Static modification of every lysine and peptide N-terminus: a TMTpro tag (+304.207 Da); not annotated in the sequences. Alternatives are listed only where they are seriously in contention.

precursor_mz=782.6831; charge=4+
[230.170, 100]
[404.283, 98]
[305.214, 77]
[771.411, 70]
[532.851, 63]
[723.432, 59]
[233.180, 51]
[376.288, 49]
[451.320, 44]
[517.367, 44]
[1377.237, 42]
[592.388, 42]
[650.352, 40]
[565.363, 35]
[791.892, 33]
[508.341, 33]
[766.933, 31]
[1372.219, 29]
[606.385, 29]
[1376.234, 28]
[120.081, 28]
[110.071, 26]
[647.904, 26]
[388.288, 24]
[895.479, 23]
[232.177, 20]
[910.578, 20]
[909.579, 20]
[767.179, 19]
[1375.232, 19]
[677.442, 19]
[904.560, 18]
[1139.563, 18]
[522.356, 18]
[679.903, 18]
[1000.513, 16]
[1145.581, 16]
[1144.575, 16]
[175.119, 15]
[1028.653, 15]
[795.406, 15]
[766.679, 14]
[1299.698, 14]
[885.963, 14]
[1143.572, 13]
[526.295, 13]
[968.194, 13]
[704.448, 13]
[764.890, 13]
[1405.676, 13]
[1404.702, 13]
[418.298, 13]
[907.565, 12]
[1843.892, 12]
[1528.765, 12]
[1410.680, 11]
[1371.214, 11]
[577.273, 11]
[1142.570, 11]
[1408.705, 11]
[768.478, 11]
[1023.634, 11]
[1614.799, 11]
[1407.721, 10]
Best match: VIKDFM(+15.99)IQGGDFTRGDGTGGK
Est. probability: 0.99
Modifications: oxidation on M6
Monoisotopic mass: 3126.6954 Da
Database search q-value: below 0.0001
Source protein: Peptidyl-prolyl cis-trans isomerase B (PPIB, P23284)
Residues: 96-116
Organism: Homo sapiens
Precursor neutral mass: 3126.703 Da
Explained peaks: y1 (451.32), y2 (508.34), y3 (565.36), y5 (723.43), y7 (895.48), y8(2+) (526.30), y10 (1299.70), y10(2+) (650.35), y13 (1528.77), y13(2+) (764.89), b1 (404.28), b2 (517.37), b4(2+) (532.85), b5(2+) (606.39), b6(2+) (679.90), a1 (376.29), parent-CH4SO(4+) (766.68), imm F (120.08), cleaved tag (305.21), parent-CH4SO(4+)+i (766.93), parent-CH4SO(4+)+2i (767.18)

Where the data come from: Sample organism: Homo sapiens. The proteins had been digested by trypsin. The peptide ions were fragmented by HCD; the mass spectrometer was Orbitrap Exploris 480.